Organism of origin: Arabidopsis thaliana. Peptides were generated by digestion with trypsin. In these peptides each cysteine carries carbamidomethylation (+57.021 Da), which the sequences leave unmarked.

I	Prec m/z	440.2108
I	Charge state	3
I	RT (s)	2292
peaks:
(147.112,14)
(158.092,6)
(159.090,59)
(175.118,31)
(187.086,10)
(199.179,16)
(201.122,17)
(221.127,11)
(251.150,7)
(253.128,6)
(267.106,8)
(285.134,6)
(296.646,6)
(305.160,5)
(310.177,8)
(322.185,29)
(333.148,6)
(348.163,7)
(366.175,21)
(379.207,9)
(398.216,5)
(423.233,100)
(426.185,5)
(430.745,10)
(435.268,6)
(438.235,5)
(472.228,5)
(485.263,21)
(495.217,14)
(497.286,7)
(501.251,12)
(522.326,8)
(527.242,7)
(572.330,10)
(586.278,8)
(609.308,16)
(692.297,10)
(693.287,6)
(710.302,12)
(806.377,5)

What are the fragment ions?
[(158.09, "y1-17"), (159.09, "Imm-W"), (175.12, "y1"), (201.12, "a2"), (251.15, "internal LH"), (267.11, "internal HE"), (296.65, "y4-17^2+"), (305.16, "y4^2+"), (322.19, "y2"), (348.16, "b3-18"), (366.18, "b3"), (423.23, "y3"), (495.22, "b4"), (609.31, "y4"), (692.30, "b6-18"), (693.29, "b6-17"), (710.30, "b6")]

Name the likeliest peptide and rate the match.
DLHENTWTFR (very strong)

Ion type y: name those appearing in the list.
y1, y2, y3 and y4.